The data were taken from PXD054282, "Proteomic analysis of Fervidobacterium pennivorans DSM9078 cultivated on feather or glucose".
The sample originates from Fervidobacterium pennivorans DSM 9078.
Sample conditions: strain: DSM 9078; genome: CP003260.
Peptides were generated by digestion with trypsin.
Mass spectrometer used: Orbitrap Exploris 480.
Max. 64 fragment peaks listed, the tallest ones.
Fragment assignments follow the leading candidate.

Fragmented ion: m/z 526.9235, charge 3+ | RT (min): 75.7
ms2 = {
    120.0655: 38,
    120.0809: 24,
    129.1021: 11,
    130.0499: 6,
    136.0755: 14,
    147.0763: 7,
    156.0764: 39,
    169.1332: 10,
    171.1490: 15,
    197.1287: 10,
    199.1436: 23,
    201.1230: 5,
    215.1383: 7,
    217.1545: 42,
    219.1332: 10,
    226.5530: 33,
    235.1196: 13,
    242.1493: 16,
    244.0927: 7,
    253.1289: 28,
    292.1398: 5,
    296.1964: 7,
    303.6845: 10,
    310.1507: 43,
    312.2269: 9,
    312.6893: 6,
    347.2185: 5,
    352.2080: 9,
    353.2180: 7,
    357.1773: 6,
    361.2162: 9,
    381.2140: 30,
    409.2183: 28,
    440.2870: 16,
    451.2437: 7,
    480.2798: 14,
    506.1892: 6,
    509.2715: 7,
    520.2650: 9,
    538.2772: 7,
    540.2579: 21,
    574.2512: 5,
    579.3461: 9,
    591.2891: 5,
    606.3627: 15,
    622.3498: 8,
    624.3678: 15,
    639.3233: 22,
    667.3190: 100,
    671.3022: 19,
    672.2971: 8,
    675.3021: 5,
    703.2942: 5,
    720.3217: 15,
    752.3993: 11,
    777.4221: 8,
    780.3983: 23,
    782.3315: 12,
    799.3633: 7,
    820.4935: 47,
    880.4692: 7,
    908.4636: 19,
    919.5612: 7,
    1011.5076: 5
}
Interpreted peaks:
m/z 120.0809: immonium F
m/z 156.0764: y1
m/z 235.1196: y2-H2O
m/z 253.1289: y2
m/z 292.1398: y3-H2O
m/z 310.1507: y3
m/z 409.2183: y4
m/z 451.2437: b3
m/z 538.2772: b4
m/z 540.2579: y5
m/z 639.3233: a5
m/z 667.3190: b5
m/z 671.3022: y6
m/z 780.3983: b6
m/z 782.3315: y7-NH3
m/z 799.3633: y7
m/z 880.4692: a7
m/z 908.4636: b7
Potential peptides:
1) RFFSEIQMMVGPH: 99%
Calculated monoisotopic mass: 1577.7483 Da
Share of listed intensity explained: 43%
From protein: Glutamate dehydrogenase (Ferpe_1357, H9UD41)
Measured neutral mass: 1577.749 Da
Cleavage: one end was not made by the enzyme